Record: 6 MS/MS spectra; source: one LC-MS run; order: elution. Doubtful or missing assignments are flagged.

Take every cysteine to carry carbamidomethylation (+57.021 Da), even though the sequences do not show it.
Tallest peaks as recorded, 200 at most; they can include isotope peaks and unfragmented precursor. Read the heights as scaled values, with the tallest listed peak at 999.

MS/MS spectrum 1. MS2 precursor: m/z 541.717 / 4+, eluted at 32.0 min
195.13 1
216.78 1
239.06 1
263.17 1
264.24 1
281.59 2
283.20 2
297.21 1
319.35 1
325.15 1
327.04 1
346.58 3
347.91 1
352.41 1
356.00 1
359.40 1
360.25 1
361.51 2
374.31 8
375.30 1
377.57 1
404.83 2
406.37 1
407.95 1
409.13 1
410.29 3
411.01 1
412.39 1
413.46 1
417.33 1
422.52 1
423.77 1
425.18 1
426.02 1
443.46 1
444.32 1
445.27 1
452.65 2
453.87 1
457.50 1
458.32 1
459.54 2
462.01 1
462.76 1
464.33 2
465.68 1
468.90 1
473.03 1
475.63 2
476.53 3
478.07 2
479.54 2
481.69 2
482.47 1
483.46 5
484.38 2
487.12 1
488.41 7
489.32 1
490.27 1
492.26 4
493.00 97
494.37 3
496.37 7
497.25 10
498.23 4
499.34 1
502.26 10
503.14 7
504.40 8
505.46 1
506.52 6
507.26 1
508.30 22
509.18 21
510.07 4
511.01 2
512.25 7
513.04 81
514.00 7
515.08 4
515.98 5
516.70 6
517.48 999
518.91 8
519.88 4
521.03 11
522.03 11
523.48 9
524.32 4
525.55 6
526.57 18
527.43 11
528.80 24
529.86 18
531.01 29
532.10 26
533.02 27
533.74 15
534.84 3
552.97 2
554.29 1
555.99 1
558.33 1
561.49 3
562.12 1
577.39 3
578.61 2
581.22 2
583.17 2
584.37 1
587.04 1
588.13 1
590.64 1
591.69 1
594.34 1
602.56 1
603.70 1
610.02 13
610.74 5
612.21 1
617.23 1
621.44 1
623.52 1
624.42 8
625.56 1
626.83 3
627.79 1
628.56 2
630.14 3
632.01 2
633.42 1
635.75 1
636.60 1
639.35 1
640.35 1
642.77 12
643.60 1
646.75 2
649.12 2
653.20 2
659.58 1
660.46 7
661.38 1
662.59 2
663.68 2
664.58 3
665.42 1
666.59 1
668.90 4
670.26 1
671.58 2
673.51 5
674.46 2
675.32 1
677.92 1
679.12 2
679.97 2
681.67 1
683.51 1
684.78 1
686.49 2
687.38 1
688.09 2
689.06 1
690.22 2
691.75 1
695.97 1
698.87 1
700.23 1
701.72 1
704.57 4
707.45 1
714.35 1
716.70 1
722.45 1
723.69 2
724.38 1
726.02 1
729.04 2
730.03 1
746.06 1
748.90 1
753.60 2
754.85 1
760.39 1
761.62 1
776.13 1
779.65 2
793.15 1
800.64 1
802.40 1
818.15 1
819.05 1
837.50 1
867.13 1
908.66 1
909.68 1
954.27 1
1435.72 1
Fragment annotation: y(8)-H2O++ (513.04), precursor-H3PO4++++ (517.48)
Matches:
1) THS(ph)REQSSQES(ph)GEETRR | 10%
2) THSREQS(ph)SQES(ph)GEETRR | 5%
3) THSREQSS(ph)QES(ph)GEETRR | 5%
4) T(ph)HSREQSSQES(ph)GEETRR | 5%
5) none of these | 75%
The fragments leave the site open.

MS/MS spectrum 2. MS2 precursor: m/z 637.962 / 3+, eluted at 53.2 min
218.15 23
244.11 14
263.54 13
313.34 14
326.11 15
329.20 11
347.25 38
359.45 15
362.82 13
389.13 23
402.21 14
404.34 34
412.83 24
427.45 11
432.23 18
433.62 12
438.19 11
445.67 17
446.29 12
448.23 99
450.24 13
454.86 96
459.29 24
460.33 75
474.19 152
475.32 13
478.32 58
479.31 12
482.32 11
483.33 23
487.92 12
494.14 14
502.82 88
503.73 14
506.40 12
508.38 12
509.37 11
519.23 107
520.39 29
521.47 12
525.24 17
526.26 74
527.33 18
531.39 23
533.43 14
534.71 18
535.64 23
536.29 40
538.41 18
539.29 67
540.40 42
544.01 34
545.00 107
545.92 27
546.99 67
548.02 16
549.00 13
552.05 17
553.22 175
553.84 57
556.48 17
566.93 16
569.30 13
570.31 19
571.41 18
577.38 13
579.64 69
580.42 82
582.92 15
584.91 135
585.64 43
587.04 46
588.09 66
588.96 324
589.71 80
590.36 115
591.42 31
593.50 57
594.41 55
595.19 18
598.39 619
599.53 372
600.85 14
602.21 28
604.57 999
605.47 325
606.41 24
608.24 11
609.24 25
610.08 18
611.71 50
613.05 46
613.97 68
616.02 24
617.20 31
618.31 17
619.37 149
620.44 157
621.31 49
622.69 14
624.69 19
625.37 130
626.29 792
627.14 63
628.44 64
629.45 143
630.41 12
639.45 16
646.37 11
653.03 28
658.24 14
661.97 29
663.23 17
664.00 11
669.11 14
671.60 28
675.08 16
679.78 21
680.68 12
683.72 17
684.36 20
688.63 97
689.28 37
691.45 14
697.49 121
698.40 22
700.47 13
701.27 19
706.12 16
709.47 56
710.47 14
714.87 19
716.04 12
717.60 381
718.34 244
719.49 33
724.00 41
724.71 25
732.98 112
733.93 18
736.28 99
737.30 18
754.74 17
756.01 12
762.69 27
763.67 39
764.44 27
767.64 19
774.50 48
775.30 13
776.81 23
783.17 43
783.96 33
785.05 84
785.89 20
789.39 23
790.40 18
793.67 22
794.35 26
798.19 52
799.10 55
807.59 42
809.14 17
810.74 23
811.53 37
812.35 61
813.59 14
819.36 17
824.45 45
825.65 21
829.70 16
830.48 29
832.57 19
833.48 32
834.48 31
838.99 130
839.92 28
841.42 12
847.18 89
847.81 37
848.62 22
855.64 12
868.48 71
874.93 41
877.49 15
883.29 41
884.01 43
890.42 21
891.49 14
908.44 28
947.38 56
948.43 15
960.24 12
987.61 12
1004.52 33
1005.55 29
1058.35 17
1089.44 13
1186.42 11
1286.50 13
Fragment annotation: y(2) +AK (218.15), y(3) +E (347.25), y(4) +T (448.23), y(5) +A (519.23), y(6) +A (590.36), y(7) +Q (718.34), y(10) +GND (1004.52), y(10)++ (502.82), y(11)++ +T (553.22), y(12)++ +A (588.96), b(7) (736.28), b(9) +AT (908.44), b(9)++ (454.86), b(14)++ (697.49), b(15)++ +A (732.98), y(13)-H2O++ (629.45), y(16)-H2O++ (785.05), b(6)-H3PO4 (539.29), b(9)-H2O (890.42), b(17)-H2O++ (838.99), y(9)++ or b(10)-H2O++ (474.19), y(5) isotope (520.39), y(6) isotope (591.42), y(7) isotope (719.49), b(7) isotope (737.30), b(9)-H2O isotope (891.49)
Matches:
1) TGS(ph)PLTVATGNDQAATEAK | 85%
2) T(ph)GSPLTVATGNDQAATEAK | 15%
The fragments leave the site open.
Modified residues: phosphorylation on S3; Theoretical neutral mass: 1910.8623 Da

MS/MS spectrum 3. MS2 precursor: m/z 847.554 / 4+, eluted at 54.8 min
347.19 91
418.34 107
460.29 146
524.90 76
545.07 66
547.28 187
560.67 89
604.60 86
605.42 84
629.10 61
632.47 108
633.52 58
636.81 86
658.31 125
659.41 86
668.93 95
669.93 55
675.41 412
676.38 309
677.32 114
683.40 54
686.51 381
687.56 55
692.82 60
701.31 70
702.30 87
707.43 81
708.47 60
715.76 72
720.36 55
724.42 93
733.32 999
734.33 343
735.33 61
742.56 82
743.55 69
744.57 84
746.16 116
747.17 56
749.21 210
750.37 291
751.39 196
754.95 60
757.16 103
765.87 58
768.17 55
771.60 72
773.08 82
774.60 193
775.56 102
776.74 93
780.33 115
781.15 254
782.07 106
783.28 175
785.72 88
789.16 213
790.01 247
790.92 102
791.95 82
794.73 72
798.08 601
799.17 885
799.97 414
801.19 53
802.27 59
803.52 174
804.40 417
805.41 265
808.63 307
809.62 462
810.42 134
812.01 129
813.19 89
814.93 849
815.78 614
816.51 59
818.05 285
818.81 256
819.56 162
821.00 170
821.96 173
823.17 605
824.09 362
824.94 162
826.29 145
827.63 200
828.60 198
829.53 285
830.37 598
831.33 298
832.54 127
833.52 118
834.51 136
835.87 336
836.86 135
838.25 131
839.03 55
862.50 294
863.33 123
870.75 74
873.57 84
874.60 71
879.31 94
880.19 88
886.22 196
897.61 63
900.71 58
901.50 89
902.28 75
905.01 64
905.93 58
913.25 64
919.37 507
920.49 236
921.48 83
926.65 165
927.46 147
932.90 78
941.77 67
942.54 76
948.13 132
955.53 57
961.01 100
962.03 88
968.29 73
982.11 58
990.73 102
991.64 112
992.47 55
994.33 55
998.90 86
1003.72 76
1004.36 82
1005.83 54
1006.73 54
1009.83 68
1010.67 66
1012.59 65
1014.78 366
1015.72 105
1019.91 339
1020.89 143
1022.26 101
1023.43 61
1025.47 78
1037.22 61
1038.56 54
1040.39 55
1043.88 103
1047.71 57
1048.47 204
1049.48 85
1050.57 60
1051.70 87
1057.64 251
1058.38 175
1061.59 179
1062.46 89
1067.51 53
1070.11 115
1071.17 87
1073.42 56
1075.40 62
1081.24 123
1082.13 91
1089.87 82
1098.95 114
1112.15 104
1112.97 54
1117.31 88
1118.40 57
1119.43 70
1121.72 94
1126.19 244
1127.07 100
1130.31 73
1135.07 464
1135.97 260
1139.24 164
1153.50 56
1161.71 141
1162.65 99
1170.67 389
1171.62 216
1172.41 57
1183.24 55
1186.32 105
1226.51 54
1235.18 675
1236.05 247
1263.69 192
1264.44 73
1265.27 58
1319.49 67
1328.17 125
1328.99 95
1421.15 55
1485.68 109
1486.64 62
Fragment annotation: y(3) +EAK (347.19), y(4) +A (418.34), y(5) +E (547.28), y(7) +GE (733.32), y(9) +GE (919.37), y(10) +E (1048.47), y(11) +A (1119.43), y(13)++ +TE (675.41), y(17)++ (897.61), b(8) (1022.26), b(11)++ +GEQ (668.93), b(13)++ +EE (798.08), b(17)++ (1019.91), b(19)++ +TE (1135.07), b(20)++ +A (1170.67), b(21)++ +E (1235.18), b(22)++ +G (1263.69), b(23)++ +E (1328.17), b(25)++ +GE (1421.15), b(26)++ +E (1485.68), y(8) or b(14)++ (862.50), precursor-H3PO4++++ (823.17), y(7) isotope (734.33), y(9) isotope (920.49), b(8) isotope (1023.43), y(10) isotope (1049.48)
Matches:
1) EGS(ph)S(ph)EKDEGEQEEEEGETEAEGEGEEAEAK | 95%
Modified residues: phosphorylation on S3 and phosphorylation on S4; Theoretical neutral mass: 3386.1880 Da; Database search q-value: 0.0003

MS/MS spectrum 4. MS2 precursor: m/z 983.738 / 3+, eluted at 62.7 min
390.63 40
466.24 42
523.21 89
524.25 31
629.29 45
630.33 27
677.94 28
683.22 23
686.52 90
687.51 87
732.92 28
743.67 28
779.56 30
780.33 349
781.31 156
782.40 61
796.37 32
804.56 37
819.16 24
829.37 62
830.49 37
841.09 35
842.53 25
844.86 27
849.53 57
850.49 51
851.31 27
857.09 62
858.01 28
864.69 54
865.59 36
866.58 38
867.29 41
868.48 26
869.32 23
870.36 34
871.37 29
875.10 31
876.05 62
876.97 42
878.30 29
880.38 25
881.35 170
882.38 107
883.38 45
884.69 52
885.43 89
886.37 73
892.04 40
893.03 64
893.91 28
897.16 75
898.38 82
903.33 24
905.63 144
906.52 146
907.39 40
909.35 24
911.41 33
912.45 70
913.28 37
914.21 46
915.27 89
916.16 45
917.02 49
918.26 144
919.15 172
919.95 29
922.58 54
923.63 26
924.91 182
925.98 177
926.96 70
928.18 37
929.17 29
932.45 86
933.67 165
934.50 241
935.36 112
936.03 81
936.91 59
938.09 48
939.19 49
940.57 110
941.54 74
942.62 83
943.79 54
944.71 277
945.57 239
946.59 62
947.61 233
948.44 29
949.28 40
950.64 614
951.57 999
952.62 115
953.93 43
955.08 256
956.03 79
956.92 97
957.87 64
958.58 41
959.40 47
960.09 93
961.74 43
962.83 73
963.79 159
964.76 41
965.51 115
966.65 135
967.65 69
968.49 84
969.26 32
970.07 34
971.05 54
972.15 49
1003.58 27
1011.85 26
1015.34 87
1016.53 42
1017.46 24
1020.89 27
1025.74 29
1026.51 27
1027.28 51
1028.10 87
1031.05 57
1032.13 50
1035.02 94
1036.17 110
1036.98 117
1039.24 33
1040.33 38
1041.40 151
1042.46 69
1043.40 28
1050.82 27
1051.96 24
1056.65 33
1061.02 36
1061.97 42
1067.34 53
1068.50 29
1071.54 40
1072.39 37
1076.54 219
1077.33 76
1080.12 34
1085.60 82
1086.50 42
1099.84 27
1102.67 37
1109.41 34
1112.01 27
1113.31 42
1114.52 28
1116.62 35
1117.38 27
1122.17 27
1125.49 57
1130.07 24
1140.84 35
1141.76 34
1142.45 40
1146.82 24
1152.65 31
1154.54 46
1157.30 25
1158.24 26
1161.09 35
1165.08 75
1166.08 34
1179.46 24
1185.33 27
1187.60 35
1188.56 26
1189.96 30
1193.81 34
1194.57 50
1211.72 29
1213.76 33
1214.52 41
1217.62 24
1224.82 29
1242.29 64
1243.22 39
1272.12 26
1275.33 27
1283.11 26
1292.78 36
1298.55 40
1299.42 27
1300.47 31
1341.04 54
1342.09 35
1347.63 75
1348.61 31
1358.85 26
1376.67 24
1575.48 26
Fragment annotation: y(4) (466.24), y(5) +G (523.21), y(7) +PC (780.33), y(8) +T (881.35), y(9) +C (1041.40), b(5) (629.29), b(7) +AE (829.37), b(9) +GE (1015.34), b(15)++ (898.38), b(16)++ +L (955.08), b(17)++ +C (1035.02), b(18)++ +T (1085.60), y(16)-H3PO4++ (919.15), y(19)-H3PO4++ or b(18)-H2O++ (1076.54), precursor-H3PO4+++ (951.57), y(5) isotope (524.25), y(7) isotope (781.31), b(7) isotope (830.49), y(8) isotope (882.38), b(9) isotope (1016.53), y(9) isotope (1042.46)
Matches:
1) VRPYIAEGES(ph)DTDS(ph)DLCTPCGPPPR | 40%
2) VRPYIAEGESDT(ph)DS(ph)DLCTPCGPPPR | 25%
3) VRPYIAEGES(ph)DT(ph)DSDLCTPCGPPPR | 20%
The fragments leave the site open.

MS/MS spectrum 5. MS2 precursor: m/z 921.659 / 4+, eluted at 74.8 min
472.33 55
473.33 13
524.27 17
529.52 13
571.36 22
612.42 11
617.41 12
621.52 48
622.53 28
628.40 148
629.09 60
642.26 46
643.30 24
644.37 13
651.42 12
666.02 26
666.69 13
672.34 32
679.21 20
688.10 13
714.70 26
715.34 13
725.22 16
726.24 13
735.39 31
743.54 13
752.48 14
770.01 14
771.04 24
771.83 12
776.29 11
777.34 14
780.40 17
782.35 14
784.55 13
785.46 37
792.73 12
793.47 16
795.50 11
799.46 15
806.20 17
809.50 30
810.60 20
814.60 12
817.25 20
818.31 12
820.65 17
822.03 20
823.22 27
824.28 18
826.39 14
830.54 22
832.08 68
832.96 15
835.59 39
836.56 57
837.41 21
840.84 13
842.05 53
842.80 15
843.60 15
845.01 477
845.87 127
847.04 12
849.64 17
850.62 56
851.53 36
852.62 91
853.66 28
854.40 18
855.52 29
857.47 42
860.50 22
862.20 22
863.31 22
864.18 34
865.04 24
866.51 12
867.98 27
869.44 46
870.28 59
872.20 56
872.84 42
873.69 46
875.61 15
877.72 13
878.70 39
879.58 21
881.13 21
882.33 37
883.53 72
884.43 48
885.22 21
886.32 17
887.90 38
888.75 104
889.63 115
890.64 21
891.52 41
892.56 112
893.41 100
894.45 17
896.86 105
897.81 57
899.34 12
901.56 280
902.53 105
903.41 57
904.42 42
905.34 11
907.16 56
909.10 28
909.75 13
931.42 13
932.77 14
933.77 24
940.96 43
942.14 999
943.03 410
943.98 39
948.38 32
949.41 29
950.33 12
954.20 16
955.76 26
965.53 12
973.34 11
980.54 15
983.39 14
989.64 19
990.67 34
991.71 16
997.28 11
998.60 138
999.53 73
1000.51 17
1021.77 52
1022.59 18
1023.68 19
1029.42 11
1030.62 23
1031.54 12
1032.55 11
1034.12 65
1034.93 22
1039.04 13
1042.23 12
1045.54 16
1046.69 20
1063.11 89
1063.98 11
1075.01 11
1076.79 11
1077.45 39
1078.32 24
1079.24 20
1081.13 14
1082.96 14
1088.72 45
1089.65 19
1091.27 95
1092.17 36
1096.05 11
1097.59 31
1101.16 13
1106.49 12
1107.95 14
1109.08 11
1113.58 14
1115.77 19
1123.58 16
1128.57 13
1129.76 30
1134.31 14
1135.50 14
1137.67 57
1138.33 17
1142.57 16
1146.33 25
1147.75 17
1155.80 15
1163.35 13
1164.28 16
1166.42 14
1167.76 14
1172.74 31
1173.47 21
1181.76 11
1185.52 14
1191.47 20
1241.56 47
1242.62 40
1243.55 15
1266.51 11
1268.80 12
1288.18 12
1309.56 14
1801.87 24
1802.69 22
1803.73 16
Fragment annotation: y(8) (860.50), y(10) +GL (1030.62), y(13) +PGG (1241.56), y(19)++ (942.14), y(19)+++ (628.40), y(20)++ +L (998.60), y(21)++ +A (1034.12), y(22)++ +N (1091.27), b(8) (948.38), b(9) +E (1077.45), b(11) +GG (1191.47), b(17) (1801.87), b(17)-H3PO4++ (852.62), b(16)++ or y(26)-H2O+++ (845.01), y(10) isotope (1031.54), b(9) isotope (1078.32), y(13) isotope (1242.62), b(17) isotope (1802.69)
Matches:
1) MEPPS(ph)PTQEGGPSQNALPSTQLDPGGGLMAHEGGMK | 85%
2) MEPPSPT(ph)QEGGPSQNALPSTQLDPGGGLMAHEGGMK | 5%
The fragments leave the site open.
Modified residues: phosphorylation on S5; Theoretical neutral mass: 3682.6103 Da; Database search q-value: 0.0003

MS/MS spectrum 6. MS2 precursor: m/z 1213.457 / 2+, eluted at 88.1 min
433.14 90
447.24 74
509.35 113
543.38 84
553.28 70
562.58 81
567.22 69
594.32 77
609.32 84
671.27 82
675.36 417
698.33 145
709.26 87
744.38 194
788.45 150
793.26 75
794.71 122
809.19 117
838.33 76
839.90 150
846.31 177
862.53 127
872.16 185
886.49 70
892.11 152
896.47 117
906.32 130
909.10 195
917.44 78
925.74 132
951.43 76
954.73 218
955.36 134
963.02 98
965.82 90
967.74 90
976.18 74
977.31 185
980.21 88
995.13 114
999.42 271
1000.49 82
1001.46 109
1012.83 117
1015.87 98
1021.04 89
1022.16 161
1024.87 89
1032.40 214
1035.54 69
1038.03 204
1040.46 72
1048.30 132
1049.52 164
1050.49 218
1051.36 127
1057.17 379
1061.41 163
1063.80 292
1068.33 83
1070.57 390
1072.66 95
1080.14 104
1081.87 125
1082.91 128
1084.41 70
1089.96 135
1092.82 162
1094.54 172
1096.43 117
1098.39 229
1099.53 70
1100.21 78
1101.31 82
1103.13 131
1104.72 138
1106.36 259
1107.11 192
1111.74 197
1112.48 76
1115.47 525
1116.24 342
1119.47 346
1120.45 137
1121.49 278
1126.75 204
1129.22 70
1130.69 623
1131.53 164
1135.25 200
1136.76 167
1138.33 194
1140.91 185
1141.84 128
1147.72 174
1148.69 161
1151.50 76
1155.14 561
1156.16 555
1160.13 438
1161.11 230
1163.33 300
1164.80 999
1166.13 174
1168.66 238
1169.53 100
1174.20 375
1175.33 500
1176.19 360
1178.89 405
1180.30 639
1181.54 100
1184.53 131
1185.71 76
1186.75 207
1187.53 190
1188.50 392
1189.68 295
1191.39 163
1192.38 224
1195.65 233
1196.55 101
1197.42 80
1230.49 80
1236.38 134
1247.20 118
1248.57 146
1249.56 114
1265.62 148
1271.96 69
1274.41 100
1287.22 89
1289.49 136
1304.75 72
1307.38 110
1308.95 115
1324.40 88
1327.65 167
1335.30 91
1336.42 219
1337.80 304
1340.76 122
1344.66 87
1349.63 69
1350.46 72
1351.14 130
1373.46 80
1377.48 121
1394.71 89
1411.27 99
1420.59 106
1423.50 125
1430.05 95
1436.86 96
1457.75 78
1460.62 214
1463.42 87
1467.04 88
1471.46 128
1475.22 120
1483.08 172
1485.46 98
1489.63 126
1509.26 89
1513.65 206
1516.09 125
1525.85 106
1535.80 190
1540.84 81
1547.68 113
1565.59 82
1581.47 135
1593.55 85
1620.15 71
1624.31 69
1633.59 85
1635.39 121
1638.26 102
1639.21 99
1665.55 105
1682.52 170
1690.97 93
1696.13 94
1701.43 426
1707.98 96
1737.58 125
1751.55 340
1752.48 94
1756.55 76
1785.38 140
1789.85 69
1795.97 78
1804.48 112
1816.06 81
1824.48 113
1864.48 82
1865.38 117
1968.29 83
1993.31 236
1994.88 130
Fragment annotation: y(3) +EER (433.14), y(5) +LE (675.36), y(6) +I (788.45), y(7) +E (917.44), y(8) +D (1032.40), y(9) +S (1119.47), y(10) +E (1248.57), y(11) +E (1377.48), y(13) +SE (1593.55), y(17)++ (1070.57), b(10) (1307.38), b(14) (1751.55), y(10)-H2O (1230.49), b(8)-H3PO4 (951.43), precursor-H3PO4++ (1164.80), y(9) isotope (1120.45), y(10) isotope (1249.56), b(14) isotope (1752.48)
Matches:
1) (ac)-MLDPS(ph)S(ph)SEEESDEILEEER | 35%
2) (ac)-MLDPS(ph)SS(ph)EEESDEILEEER | 30%
3) (ac)-MLDPSS(ph)S(ph)EEESDEILEEER | 20%
4) none of these | 15%
The fragments leave the site open.

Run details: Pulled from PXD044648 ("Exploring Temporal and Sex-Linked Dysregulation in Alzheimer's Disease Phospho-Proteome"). Source organism: Mus musculus. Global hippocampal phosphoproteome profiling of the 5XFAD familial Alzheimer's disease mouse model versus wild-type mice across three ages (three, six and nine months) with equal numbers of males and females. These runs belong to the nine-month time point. Enzymatic digestion was performed using trypsin. MS/MS on LTQ Orbitrap Elite, fragmentation by CID. Fragment tolerance: 0.5 m/z.